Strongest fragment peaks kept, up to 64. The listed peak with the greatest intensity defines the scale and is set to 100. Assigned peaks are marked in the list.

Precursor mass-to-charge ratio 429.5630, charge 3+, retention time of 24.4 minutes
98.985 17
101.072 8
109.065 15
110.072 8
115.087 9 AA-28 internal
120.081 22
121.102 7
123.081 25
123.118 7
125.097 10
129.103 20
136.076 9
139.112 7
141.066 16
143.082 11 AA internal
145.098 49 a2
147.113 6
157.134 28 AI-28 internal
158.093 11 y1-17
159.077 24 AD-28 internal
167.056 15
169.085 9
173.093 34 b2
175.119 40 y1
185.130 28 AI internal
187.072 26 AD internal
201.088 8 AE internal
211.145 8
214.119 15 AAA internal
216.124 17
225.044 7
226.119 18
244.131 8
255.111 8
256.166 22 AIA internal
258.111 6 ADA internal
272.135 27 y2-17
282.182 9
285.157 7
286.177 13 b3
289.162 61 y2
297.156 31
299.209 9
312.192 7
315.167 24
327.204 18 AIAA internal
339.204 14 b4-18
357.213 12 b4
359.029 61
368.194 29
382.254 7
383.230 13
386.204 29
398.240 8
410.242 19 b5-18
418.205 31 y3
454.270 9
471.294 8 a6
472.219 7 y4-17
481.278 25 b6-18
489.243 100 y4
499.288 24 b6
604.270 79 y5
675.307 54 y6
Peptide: TAIAAALADAENR
Probability correct: 99%
Close rivals: n/a
Elemental formula: C53H91N17O20
Matched intensity: 61%
Cleavages seen: 10 of 12
Species: Nitrospira moscoviensis
Precursor neutral mass: 1285.667 Da
Residues the ladder does not order: T1-A2

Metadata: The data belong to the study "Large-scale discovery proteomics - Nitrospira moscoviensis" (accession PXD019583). The sample analysed here came from Nitrospira moscoviensis. Sample conditions: strain: M-1; genome: NZ_CP011801.1; material: cells; medium: NOB mineral salts medium with nitrite; setting: membrane bioreactor, steady state; extract: membrane protein fraction (DDM solubilised). The digest was prepared with trypsin. Measured on Q Exactive.